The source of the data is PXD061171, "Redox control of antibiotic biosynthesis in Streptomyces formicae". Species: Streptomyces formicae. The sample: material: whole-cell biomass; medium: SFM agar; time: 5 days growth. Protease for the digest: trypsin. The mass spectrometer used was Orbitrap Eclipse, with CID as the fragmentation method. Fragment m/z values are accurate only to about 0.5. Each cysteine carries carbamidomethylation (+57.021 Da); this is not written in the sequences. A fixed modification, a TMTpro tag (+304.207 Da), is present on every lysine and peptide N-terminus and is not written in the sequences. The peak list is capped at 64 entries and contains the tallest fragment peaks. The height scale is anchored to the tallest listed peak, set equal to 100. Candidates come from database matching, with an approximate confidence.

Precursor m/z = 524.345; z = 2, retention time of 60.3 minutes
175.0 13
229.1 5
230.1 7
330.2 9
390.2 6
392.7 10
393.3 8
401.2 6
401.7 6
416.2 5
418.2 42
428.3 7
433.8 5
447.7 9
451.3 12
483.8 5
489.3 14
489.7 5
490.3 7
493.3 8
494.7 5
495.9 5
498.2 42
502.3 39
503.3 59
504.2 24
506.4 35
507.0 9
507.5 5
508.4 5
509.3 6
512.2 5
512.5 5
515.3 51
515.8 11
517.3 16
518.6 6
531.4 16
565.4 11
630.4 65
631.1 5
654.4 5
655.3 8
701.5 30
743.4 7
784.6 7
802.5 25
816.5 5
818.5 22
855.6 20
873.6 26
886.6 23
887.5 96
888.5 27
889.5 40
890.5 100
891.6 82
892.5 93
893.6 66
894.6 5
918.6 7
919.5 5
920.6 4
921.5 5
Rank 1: LIVATAR
Confidence: toss-up
Could also be: LLVATAR [toss-up]
Observed mass: 1046.675 Da
Labelled peaks (best match): 175.0 -> y1; 418.2 -> y4; 517.3 -> y5; 531.4 -> b2; 701.5 -> b4; 802.5 -> b5; 873.6 -> b6; 229.1 -> y2-17; 330.2 -> y3-17; 401.2 -> y4-17; 784.6 -> b5-18; 855.6 -> b6-18; 390.2 -> a1; 503.3 -> a2; 630.4 -> y6 or b3; 515.3 -> p-18^2